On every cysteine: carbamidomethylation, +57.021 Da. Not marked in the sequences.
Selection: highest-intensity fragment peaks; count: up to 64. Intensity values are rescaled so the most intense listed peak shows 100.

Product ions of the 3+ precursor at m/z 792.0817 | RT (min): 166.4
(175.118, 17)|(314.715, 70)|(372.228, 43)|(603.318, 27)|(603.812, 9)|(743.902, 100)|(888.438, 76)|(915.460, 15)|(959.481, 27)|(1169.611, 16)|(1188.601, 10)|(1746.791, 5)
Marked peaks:
175.118,y1 +R
314.715,y5++
372.228,y6++ +D
603.318,y10++
743.902,y13++ +APL
915.460,y16++ +PMD
888.438,b7
959.481,b8 +A
1169.611,b10 +PL
1188.601,y10-NH3
Likeliest peptide: FQRLPMDAPLPSYDDALLRR - 0.90
Modified residues: none | Formula: C106H168N30O30S | Matched intensity: 97% | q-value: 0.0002 | Organism: Pseudomonas putida | Measured neutral mass: 2373.223 Da | Order not fixed by the main ion series: F1-L4, P5-D7, P9-L10, P11-D14, A16-R19

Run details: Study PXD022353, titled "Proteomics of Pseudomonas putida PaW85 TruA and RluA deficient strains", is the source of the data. Species: Pseudomonas putida KT2440. The sample: strain: PaW85 (KT2440 isogenic); material: whole cells; genotype: wild type; medium: M9 glucose + casamino acids; time: mid-log phase. For digestion, trypsin was used. The instrument used was LTQ Orbitrap XL.